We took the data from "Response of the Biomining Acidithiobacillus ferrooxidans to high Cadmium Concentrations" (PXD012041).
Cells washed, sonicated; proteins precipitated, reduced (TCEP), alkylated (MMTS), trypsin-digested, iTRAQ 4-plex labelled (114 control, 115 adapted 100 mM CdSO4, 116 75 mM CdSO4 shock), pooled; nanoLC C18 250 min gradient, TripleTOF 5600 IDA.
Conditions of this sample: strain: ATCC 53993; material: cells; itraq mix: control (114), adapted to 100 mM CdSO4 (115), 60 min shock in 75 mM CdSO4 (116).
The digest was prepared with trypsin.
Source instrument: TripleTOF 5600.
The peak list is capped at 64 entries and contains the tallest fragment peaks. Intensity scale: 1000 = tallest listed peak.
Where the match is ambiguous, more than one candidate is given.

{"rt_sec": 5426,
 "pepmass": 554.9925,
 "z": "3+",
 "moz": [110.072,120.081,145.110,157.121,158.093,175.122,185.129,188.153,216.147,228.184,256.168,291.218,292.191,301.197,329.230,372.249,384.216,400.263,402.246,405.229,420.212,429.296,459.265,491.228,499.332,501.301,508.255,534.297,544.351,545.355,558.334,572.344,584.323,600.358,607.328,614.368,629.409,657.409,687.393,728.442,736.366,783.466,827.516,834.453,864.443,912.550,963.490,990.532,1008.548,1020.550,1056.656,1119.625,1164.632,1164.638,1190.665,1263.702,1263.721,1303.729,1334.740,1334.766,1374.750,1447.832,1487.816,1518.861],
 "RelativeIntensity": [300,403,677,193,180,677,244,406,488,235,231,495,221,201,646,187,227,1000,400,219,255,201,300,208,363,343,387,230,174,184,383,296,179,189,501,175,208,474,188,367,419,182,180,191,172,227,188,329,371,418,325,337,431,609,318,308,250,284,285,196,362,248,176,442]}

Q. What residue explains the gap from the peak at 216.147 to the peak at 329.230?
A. Here the gap is 113.083, a match for leucine or isoleucine (L/I) with its residue mass of 113.084.

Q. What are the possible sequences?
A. [iTRAQ4plex]-ALAVGVK[iTRAQ4plex]EVAFDR (99%)

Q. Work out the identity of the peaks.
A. 120.081 -> immonium F, 145.110 -> intact tag, 158.093 -> y(1)-NH3, 188.153 -> a(1), 216.147 -> b(1), 256.168 -> int. VGV, 329.230 -> b(2), 400.263 -> b(3), 429.296 -> int. GVK[iTRAQ4plex], 491.228 -> y(4)-NH3, 499.332 -> b(4), 508.255 -> y(4), 558.334 -> int. GVK[iTRAQ4plex]E, 607.328 -> y(5), 736.366 -> y(6), 990.532 -> y(7)-H2O, 1008.548 -> y(7), 1056.656 -> b(8), 1164.638 -> y(9), 1263.721 -> y(10), 1334.766 -> y(11), 1447.832 -> y(12)

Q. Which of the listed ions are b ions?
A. b1, b2, b3, b4 and b8.